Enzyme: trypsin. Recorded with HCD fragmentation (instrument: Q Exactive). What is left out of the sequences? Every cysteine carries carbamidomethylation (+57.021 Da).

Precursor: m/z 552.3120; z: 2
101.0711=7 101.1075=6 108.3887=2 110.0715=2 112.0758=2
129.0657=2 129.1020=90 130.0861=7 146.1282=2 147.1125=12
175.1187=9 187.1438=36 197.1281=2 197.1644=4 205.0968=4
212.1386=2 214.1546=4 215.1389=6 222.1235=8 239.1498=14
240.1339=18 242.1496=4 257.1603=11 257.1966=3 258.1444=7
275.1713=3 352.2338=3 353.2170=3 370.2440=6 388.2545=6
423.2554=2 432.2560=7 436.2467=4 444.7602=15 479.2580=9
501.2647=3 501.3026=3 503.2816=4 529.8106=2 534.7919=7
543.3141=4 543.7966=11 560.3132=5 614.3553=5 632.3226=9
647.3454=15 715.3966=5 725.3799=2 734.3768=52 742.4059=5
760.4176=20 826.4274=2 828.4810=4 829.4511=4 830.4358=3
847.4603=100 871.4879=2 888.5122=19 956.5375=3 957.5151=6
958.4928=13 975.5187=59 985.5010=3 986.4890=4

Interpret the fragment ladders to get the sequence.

Given a precursor m/z of 552.3120 and a charge of 2+, the neutral mass equals 1102.609 Da.

y ladder from the C-terminus, baseline water + proton = 19.018:
y1 175.1187: +156.1009 = R
y(n) 432.2560: +257.1373 = a gap that fits E + K, or R + T (order open)
y(n) 560.3132: +128.0572 = Q
y(n) 647.3454: +87.0322 = S
y(n) 734.3768: +87.0314 = S
y(n) 847.4603: +113.0835 = L/I
y(n) 975.5187: +128.0584 = Q
Gap from the last y ion to MH+: 128.10 = K

The b series is read from the N-terminus and starts from a proton (1.007):
b2 257.1603: +256.1530 = a gap that fits K + Q (order open)
b3 370.2440: +113.0837 = L/I
b(n) 830.4358: +460.1918 = a stretch of undetermined residues
End of the b ladder to MH+ - H2O: 255.17 = a gap that fits R + V (order open)

b 830.4358 plus y 432.2560 differs from the neutral mass plus two protons by 158.07 = a gap that fits A + S, or G + T (order open)
b 830.4358 plus y 175.1187 differs from the neutral mass plus two protons by 99.07 = V

These singly charged ions give only part of the sequence: KQLSSQ[158.07]VR. L stands for leucine or isoleucine, which have the same mass.

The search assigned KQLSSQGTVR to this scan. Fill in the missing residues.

The gap of 158.07 is GT, calculated 158.069.
Calculated mass 1102.609 Da; observed 1102.609 Da.

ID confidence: confident, 99%
Fragment assignments:
- y8, 847.46
- y9, 975.52
- y7, 734.38
- b2-NH3, 240.13
- y6, 647.35
- b2-H2O, 239.15
- y9-NH3, 958.49
- b2, 257.16
- parent-NH3²⁺, 543.80
- y9-H2O²⁺, 479.26
- y1, 175.12
- Q immonium, 101.07
- y4, 432.26
- internal GTV, 258.14
- a1, 101.11
- y9-H2O, 957.52
- b3, 370.24
- y5, 560.31
- y8-H2O, 829.45
- internal QL, 242.15
- internal QL-CO, 214.15
- b3-H2O, 352.23
- b3-NH3, 353.22
- b8, 830.44